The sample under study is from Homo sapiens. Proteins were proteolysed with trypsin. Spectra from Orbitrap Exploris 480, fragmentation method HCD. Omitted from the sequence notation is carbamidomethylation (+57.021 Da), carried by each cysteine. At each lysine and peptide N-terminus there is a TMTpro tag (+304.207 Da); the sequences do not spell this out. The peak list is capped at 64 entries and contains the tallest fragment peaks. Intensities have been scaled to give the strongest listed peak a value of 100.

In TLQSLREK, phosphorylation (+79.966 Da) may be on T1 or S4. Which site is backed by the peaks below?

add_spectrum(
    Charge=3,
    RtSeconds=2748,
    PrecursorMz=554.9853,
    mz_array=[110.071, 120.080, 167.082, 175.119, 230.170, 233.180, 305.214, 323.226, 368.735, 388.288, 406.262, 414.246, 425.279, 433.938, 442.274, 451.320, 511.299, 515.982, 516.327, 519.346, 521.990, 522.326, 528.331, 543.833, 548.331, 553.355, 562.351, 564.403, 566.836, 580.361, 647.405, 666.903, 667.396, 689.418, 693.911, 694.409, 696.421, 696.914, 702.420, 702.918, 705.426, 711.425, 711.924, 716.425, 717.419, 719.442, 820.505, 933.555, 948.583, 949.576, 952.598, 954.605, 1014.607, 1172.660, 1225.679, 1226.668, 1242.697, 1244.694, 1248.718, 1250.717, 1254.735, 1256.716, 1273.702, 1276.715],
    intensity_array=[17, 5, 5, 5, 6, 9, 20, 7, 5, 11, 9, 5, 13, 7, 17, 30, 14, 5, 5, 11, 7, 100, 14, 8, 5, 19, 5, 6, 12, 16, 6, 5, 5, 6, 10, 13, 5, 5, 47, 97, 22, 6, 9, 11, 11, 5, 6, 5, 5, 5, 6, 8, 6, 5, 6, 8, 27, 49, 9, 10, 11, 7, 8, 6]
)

The modification lies on S4, hence TLQS[Phospho]LREK. With the modification on S4 there is a fit to b1 at 406.262, b2 at 519.346 and b3 at 647.405; with it on T1 there is not.

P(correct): 99%
Fragment annotation:
- whole tag, 305.214
- y3 2+, 368.735
- b1, 406.262
- y4 2+, 425.279
- y1, 451.320
- b2, 519.346
- prec-H3PO4 3+, 522.326
- y2-H2O, 562.351
- y2, 580.361
- b3, 647.405
- b4-H3PO4, 716.425
- y3-NH3, 719.442